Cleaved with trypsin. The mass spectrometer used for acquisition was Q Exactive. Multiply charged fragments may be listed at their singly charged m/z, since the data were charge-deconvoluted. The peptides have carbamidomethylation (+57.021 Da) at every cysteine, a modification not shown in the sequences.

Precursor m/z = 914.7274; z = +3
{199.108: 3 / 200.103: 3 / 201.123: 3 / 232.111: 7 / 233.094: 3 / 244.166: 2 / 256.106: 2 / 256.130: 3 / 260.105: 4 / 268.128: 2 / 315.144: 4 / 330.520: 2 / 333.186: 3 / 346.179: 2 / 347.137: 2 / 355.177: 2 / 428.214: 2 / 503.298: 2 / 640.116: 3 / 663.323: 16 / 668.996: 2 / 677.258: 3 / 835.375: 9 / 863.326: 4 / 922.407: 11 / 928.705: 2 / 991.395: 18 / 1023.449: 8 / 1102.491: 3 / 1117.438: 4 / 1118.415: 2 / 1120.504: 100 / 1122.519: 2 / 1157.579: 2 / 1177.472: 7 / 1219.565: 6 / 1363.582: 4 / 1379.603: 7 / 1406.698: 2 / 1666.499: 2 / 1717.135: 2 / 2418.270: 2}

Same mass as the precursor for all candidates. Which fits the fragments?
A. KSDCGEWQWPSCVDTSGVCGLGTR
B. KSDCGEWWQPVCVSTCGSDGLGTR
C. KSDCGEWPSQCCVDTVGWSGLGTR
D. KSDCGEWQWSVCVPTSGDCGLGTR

D, KSDCGEWQWSVCVPTSGDCGLGTR.

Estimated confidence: 99%
Annotation: 199.11 is b2-NH3, 232.11 is internal-VC-CO, 260.11 is internal-VC, 315.14 is internal-WQ, 333.19 is y3, 347.14 is internal-SVC, 503.30 is y5, 663.32 is y6, 677.26 is b6, 835.38 is y8, 863.33 is b7, 922.41 is y9, 991.40 is b8, 1023.45 is y10, 1102.49 is y11-H2O, 1120.50 is y11, 1177.47 is b9, 1219.57 is y12, 1363.58 is b11, 1379.60 is y13